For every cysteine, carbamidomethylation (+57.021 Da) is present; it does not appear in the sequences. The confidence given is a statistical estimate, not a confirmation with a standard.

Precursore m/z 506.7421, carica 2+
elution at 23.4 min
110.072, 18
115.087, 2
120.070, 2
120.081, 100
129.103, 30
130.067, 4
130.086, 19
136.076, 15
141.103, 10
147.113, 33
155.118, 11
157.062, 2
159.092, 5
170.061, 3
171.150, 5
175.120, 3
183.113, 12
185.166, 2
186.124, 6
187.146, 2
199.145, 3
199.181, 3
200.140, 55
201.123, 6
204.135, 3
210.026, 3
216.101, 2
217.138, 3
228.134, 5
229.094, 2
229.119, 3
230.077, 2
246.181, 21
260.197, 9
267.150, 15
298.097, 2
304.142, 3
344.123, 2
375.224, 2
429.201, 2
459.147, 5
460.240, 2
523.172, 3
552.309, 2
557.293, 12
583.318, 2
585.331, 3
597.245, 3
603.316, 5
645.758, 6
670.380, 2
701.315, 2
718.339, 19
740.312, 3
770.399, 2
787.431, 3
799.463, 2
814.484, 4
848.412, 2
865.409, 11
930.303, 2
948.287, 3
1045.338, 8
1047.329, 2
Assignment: FFDNNDLK
P(correct): 99%
Modifications: none
Error: +3.4 ppm
Explained intensity: 47%
Bonds covered: 6 of 7
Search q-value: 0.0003
Residues whose order the peaks leave open: none
Ions assigned: 120.081 imm F; 129.103 y1-H2O; 130.086 y1-NH3; 147.113 y1; 260.197 y2; 267.150 a2; 344.123 internal DNN; 375.224 y3; 459.147 internal DNND; 603.316 y5; 701.315 y6-NH3; 718.339 y6; 865.409 y7

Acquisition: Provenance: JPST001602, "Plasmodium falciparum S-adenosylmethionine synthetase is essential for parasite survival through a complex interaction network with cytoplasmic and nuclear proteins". Recorded for this sample: organism: Plasmodium falciparum; strain: NF54; extract: streptavidin pull-down of biotinylated proteins; method: nanoLC-MS/MS Orbitrap Exploris 480 DDA positive mode. Proteolysis was carried out with trypsin. Fragmentation method: HCD.